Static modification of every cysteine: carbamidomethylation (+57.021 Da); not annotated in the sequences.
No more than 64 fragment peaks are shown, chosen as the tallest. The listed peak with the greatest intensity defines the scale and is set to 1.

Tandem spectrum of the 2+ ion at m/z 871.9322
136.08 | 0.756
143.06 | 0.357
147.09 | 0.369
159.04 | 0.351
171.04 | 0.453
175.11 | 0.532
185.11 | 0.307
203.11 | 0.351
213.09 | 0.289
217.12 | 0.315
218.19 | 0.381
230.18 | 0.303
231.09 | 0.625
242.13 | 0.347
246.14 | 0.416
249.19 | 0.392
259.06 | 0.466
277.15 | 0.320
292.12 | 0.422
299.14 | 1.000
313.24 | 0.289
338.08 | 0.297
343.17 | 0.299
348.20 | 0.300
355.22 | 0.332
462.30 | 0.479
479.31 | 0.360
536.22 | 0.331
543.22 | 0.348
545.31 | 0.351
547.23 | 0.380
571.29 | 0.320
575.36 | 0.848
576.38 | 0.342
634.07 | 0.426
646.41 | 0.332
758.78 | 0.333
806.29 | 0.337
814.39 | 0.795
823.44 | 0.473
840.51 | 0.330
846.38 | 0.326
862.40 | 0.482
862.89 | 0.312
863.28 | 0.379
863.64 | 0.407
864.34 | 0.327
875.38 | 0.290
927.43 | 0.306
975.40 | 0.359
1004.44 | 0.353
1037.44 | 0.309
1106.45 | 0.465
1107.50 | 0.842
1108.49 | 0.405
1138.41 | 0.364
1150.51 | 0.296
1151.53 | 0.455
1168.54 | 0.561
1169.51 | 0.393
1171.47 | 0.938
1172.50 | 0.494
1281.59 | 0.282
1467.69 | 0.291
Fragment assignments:
  203.11 y(2)
  1168.54 y(10)
  1281.59 y(11)
  171.04 b(2)
  299.14 b(3)
  462.30 b(4)
  575.36 b(5)
  185.11 y(2)-H2O
  313.24 y(3)-H2O
  1150.51 y(10)-H2O
  143.06 a(2)
  862.89 parent-H2O++
  136.08 immonium Y
  576.38 b(5) isotope
  1169.51 y(10) isotope
Best hit: AVQYLSSQDEKYQAI (0.90)
Modifications: none | Monoisotopic mass: 1741.8523 Da | Mass error: -1.4 ppm | Explained intensity: 26% | Bonds covered: 5 of 14 | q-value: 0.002 | From protein: Plakophilin-1 (PKP1, Q13835) | Peptide ends: one end was not made by the enzyme

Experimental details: Organism: Homo sapiens. Sample conditions: material: cervical cytology cells (ThinPrep liquid-based sample); method: Orbitrap Fusion, DDA. For digestion, trypsin was used. Expect fragment mass errors of up to 0.5 m/z.